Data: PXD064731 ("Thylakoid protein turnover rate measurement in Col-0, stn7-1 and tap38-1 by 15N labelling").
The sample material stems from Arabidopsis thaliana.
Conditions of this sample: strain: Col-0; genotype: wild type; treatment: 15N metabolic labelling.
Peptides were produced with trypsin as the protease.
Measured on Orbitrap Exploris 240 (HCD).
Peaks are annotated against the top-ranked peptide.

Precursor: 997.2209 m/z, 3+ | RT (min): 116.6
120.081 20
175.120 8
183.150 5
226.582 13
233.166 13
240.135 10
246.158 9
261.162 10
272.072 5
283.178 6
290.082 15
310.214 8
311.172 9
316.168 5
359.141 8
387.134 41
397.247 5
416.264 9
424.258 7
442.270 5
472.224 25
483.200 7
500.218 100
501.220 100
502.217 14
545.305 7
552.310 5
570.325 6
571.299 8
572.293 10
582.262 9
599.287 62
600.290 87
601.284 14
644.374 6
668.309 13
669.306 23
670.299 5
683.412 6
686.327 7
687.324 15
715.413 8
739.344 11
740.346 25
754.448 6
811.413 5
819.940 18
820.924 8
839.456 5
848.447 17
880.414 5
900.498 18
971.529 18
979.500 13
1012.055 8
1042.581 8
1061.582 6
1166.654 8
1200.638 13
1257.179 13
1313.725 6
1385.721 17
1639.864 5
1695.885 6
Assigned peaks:
mz,ion
175.120,y1
240.135,b3-H2O
246.158,y2
311.172,GPGV internal
416.264,y4
424.258,b5-H2O
442.270,b5
545.305,y5
552.310,b7-H2O
570.325,b7
644.374,y6
683.412,b8
715.413,y7
754.448,b9
811.413,y18-NH3^2
819.940,y18^2
848.447,y19^2
900.498,y9
971.529,y10
1042.581,y11
1200.638,y13
1385.721,y15
1695.885,y19
Candidate peptides:
1. ASVIAAGLAVGLASIGPGVGQGTAAGQAVEGIAR: 0.99
Chemical formula: C129H221N39O42
Monoisotopic mass: 2988.6356 Da
Error: +1.8 ppm
Share of listed intensity explained: 23%
Bonds covered: 17 of 33
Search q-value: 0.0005
Neutral mass: 2988.641 Da
Peptide ends: one end was not made by the enzyme